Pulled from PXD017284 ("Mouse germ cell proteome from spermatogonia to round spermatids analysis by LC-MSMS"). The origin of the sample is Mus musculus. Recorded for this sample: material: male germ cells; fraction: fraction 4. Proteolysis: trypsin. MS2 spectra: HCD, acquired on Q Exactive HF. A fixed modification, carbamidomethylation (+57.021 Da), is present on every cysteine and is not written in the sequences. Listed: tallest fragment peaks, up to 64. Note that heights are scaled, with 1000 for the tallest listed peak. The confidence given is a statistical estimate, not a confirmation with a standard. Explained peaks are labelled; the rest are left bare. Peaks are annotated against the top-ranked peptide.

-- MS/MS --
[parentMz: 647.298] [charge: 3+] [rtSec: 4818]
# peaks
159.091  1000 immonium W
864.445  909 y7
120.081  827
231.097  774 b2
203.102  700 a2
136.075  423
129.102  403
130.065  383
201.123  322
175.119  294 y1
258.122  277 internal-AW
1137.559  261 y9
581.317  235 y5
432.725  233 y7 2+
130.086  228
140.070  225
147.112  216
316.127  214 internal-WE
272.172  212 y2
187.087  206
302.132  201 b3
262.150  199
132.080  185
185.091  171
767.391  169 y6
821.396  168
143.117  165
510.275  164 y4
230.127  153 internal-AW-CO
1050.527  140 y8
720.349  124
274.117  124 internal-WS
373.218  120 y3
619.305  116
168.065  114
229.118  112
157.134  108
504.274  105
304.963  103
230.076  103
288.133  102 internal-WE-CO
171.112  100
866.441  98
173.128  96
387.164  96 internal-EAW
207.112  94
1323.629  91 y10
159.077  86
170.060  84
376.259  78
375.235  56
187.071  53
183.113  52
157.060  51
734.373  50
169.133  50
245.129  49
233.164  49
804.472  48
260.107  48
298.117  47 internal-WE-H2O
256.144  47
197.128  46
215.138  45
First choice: TEAWEWSWPWAHTPR
Assignment confidence: 0.99
Share of listed intensity explained: 51%; Backbone bonds with an ion: 12 of 14; Protein: ATP-binding cassette sub-family A member 2 (Abca2, A2AJ26); Organism: Mus musculus; Precursor neutral mass: 1938.872 Da; Order not shown by the fragments: T1-E2, W4-E5